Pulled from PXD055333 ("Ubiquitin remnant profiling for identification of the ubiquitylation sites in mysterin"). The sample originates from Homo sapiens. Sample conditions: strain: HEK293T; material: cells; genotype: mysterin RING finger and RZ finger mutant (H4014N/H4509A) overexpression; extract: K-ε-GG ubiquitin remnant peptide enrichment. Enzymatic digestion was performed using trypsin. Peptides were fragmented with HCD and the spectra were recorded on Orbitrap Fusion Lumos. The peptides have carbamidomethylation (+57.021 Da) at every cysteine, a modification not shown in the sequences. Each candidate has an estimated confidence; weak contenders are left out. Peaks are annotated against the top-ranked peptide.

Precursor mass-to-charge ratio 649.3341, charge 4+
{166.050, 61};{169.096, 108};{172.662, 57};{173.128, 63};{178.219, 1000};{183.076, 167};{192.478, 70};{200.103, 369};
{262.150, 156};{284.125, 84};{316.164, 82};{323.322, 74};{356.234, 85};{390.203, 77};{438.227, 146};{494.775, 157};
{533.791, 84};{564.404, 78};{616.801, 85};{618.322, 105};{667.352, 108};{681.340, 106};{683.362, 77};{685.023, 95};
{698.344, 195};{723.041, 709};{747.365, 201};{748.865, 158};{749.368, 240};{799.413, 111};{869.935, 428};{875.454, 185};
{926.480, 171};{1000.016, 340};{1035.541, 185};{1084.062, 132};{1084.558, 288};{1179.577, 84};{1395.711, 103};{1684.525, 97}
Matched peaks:
262.150: y2+
618.322: y5+
747.365: y6+
875.454: y7+
438.227: y7++
494.775: y8++
616.801: y10++
698.344: y11++
748.865: y12++
869.935: y13++
926.480: y14++
1000.016: y15++
1035.541: y16++
1084.062: y17++
723.041: y17+++
200.103: b2+
183.076: b2-NH3+
169.096: PA internal
284.125: DPA internal
316.164: PAF internal
749.368: y12++ isotope
1084.558: y17++ isotope
Interpretation: AQLDPAFIK[GG]TYEDIKENLESR
Estimated probability: 0.99
Modified residues: a diglycine remnant of ubiquitin on K9 | Theoretical neutral mass: 2593.3024 Da | Precursor error: +1.9 ppm | Matched intensity: 66% | Bonds covered: 14 of 20 | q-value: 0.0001 | Organism: Homo sapiens | Order not shown by the fragments: A1-Q2, L3-D4, E12-D13, N17-E19, S20-R21